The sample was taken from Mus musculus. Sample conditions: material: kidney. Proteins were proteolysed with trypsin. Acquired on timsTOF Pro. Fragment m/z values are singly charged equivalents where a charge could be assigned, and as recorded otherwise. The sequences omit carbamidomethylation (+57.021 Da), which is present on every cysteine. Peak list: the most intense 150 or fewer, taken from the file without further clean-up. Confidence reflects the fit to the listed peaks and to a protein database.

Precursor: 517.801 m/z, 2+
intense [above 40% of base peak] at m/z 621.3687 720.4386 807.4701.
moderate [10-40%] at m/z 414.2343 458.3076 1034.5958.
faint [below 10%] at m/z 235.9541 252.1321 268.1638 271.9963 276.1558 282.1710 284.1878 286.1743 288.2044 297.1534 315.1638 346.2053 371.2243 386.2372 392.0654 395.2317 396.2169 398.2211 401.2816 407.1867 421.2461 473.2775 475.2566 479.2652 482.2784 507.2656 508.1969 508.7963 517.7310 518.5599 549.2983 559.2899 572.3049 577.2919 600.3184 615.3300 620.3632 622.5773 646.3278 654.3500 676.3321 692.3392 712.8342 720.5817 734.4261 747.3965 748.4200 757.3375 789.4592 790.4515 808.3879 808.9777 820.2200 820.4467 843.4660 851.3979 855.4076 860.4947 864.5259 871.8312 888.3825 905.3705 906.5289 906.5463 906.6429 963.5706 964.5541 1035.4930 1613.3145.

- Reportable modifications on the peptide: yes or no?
  The answer is no.

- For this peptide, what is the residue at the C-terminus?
  That is arginine (R).

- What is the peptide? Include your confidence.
  - AGVSVYGIIR: 99%

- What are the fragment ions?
  268.1638 internal VSV-H2O
286.1743 internal VSV
288.2044 y(2)
297.1534 b(4)-H2O
315.1638 b(4)
386.2372 a(5)
395.2317 y(7)-H2O^2+
396.2169 b(5)-H2O
401.2816 y(3)
414.2343 b(5)
458.3076 y(4)
473.2775 y(9)-H2O^2+
482.2784 y(9)^2+
508.7963 prec-H2O^2+
549.2983 a(6)
559.2899 b(6)-H2O
577.2919 b(6)
621.3687 y(5)
720.4386 y(6)
747.3965 b(8)
789.4592 y(7)-H2O
790.4515 y(7)-NH3
807.4701 y(7)
860.4947 b(9)
906.5463 y(8)
963.5706 y(9)
1034.5958 prec

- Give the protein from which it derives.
  Carboxymethylenebutenolidase homolog (Cmbl, Q8R1G2), residues 150 to 159.

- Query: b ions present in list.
  b4, b5, b6, b8 and b9.

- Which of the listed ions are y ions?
  y2, y3, y4, y5, y6, y7, y8 and y9.